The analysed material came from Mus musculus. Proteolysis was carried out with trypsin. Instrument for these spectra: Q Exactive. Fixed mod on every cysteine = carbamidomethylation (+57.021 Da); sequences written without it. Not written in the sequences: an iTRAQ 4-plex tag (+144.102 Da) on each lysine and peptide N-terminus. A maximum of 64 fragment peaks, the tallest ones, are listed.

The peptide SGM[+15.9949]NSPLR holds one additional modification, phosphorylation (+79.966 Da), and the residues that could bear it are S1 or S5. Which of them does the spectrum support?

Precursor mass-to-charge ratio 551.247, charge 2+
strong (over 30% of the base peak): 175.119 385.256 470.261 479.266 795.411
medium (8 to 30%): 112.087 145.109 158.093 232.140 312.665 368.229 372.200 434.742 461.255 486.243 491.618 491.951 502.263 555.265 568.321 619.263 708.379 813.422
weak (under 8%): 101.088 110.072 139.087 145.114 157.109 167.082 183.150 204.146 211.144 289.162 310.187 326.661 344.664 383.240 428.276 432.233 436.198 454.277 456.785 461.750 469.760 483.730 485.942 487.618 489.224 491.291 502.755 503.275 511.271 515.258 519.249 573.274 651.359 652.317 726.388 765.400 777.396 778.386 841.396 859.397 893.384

Looking at b1 at 232.140, b2 at 289.162 and b3 at 436.198, the match is with S5, not with S1. It is on S5, making the peptide SGM[+15.9949]NS[+79.9663]PLR.

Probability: 99%
Fragment matches: Imm-R-NH3 at 112.087; intact tag at 145.109; y1-H2O at 157.109; y1-NH3 at 158.093; y1 at 175.119; a1 at 204.146; b1 at 232.140; b2 at 289.162; y3-NH3 at 368.229; b3-CH4SO at 372.200; y3 at 385.256; b3 at 436.198; y4-H3PO4 at 454.277; b4-CH4SO at 486.243; precursor-H3PO4++ at 502.263; precursor-CH4SO++ at 519.249; y5-H3PO4 at 568.321; b5-H3PO4 at 619.263